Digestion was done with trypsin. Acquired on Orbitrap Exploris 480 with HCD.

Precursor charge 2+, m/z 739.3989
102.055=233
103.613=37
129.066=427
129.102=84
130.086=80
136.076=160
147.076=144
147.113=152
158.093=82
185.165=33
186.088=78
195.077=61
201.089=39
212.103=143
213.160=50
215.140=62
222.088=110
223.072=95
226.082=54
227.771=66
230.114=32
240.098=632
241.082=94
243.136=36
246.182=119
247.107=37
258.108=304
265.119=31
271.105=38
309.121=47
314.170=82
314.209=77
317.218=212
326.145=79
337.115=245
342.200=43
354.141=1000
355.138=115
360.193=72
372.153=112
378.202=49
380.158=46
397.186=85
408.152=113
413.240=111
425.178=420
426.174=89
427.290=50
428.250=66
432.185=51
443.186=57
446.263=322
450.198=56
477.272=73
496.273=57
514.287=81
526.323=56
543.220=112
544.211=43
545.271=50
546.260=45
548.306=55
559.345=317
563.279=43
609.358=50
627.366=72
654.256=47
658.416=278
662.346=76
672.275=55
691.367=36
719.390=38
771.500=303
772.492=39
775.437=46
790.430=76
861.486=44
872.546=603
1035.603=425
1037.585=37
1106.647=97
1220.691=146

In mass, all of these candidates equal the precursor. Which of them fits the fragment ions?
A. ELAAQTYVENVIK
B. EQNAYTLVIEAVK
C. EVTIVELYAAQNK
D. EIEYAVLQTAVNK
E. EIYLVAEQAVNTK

Option: B; peptide: EQNAYTLVIEAVK. The b and y ions that match come to 3 for A, 14 for B, 1 for C, 2 for D and 2 for E.

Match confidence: almost certain
Fragment ions: 354.141 -> b3-H2O | 240.098 -> b2-H2O | 872.546 -> y8 | 1035.603 -> y9 | 425.178 -> b4-H2O | 446.263 -> y4 | 559.345 -> y5 | 258.108 -> b2 | 771.500 -> y7 | 658.416 -> y6 | 102.055 -> a1 | 317.218 -> y3 | 136.076 -> immonium Y | 147.113 -> y1 | 1220.691 -> y11 | 246.182 -> y2 | 372.153 -> b3 | 413.240 -> int VIEA | 1106.647 -> y10 | 241.082 -> b2-NH3 | 129.102 -> y1-H2O | 314.170 -> int IEA | 158.093 -> int NA-CO | 130.086 -> y1-NH3 | 186.088 -> int NA | 314.209 -> int TLV | 477.272 -> int YTLV | 360.193 -> int YTL-H2O | 428.250 -> y4-H2O | 215.140 -> int TL | 443.186 -> b4 | 450.198 -> int NAYT | 213.160 -> int LV | 427.290 -> int TLVI | 378.202 -> int YTL | 342.200 -> int VIE | 201.089 -> int EA | 247.107 -> int YT-H2O | 243.136 -> int IE | 185.165 -> int LV-CO | 230.114 -> a2 | 265.119 -> int YT